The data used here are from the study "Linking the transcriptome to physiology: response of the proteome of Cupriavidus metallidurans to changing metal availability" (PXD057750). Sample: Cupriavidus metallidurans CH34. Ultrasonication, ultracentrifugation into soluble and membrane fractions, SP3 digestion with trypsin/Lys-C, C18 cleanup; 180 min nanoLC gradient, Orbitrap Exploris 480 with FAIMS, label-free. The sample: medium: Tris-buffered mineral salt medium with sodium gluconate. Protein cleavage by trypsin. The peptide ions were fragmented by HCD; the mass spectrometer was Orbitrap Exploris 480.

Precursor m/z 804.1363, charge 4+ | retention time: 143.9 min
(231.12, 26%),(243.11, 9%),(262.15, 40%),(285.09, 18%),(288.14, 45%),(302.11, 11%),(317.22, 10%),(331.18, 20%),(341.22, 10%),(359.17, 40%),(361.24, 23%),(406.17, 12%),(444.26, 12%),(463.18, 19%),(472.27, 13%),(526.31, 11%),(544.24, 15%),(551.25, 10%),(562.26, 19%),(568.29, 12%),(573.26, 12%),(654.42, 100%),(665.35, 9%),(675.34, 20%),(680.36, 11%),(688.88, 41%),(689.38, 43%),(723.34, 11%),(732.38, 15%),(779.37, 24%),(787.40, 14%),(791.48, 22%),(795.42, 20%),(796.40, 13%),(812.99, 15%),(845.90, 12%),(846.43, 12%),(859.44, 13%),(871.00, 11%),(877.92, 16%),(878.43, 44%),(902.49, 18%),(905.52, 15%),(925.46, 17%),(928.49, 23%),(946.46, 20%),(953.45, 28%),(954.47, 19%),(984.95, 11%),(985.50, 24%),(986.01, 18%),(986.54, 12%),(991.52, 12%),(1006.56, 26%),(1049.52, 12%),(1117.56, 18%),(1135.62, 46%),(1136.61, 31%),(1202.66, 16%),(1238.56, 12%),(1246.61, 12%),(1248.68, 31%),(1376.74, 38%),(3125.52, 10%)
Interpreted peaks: y3+ at 317.22; y7+ at 732.38; y9+ at 902.49; y10+ at 1049.52; y15++ at 877.92; y17++ at 984.95; b5+ at 562.26; b6+ at 675.34; b9+ at 946.46; b5-H2O+ at 544.24
Match: LVDSM(ox)IVDGLWDVYNQYHM(ox)GITAENVAK
ID confidence: 0.90
Next best: nothing close
Modifications: oxidation on M5 and oxidation on M19
Chemical formula: C142H217N35O46S2
Error: +0.1 ppm
Intensity explained: 12%
Backbone bonds with an ion: 9 of 27
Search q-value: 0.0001